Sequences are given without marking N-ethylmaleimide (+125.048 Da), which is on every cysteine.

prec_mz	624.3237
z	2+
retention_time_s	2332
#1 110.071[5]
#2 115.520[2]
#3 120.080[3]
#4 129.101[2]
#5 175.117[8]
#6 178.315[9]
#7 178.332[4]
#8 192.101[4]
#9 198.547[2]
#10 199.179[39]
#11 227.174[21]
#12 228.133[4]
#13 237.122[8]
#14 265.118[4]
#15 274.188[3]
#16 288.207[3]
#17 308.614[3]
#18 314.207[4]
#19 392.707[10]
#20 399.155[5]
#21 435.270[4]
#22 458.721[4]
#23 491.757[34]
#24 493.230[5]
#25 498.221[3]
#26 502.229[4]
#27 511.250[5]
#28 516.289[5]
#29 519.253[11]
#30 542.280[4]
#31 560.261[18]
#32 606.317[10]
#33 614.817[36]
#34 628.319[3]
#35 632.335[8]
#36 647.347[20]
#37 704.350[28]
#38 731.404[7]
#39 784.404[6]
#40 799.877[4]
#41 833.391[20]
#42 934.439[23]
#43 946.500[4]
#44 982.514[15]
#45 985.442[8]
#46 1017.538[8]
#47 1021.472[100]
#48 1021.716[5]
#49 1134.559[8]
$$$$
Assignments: 1021.47 = y9, 199.18 = a2, 704.35 = y6, 934.44 = y8, 227.17 = b2, 833.39 = y7, 1134.56 = y10, 175.12 = y1, 516.29 = y4, 314.21 = b3, 228.13 = internal QV, 458.72 = y8-H2O++, 502.23 = y9-H2O++, 274.19 = y2
Likeliest peptide: ILSTEGMNQVR (99%)
Calculated mass: 1246.6340 Da; Share of listed intensity explained: 49%; Cleavages seen: 8 of 10; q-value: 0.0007; Neutral mass: 1246.633 Da; Order not fixed by the main ion series: G6-M7, N8-Q9

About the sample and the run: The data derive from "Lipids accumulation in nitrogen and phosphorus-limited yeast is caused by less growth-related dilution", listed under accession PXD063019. Organisms in this study: Yarrowia lipolytica and Rhodotorula toruloides. The sample: strain: IFO0880; material: cells; method: label-free data-dependent acquisition, Orbitrap Fusion Lumos. The protease here was trypsin. Acquired with HCD fragmentation.